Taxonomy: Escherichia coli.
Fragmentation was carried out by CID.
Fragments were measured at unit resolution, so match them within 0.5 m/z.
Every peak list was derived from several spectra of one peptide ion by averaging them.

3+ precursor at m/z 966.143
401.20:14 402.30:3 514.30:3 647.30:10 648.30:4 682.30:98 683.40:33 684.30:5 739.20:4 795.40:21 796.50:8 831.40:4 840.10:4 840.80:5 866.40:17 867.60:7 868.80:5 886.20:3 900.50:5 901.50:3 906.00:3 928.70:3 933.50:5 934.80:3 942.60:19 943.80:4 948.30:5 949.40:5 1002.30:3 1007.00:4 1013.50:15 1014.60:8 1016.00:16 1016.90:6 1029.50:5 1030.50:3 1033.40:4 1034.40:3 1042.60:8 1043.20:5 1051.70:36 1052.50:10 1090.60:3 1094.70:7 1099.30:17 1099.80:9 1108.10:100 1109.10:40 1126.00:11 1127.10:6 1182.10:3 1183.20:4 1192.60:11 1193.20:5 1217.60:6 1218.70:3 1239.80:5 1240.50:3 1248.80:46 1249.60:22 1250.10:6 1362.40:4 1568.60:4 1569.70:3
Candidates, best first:
* PSHPDIPGVEYGIDSDGFFALPALPER (confident, 99%)
Modified residues: none; Elemental formula: C133H194N32O41; Theoretical neutral mass: 2895.4079 Da; Backbone bonds with an ion: 12 of 26; From protein: Glutathione reductase (gor, P06715); Position in protein: 143-169; Protein's organism: Escherichia coli; Order not fixed by the main ion series: P1-D5, P7-V9, G12-D16, G17-F18, P22-A23, P25-R27
Explained peaks:
mz,ion
514.30,y4
647.30,b6
648.30,b6 iso1
682.30,y6
683.40,y6 iso1
795.40,y7
796.50,y7 iso1
831.40,b16-18^2
866.40,y8
867.60,y8 iso1
900.50,b9
901.50,b9 iso1
942.60,b18^2
1007.00,b19-18^2
1013.50,y9
1014.60,y9 iso1
1016.00,b19^2
1029.50,b10
1030.50,b10 iso1
1042.60,b20-18^2
1051.70,b20^2
1099.30,b21-18^2
1108.10,b21^2
1126.00,y21^2
1182.10,y22^2
1192.60,b11
1217.60,y11
1218.70,y11 iso1
1248.80,b24^2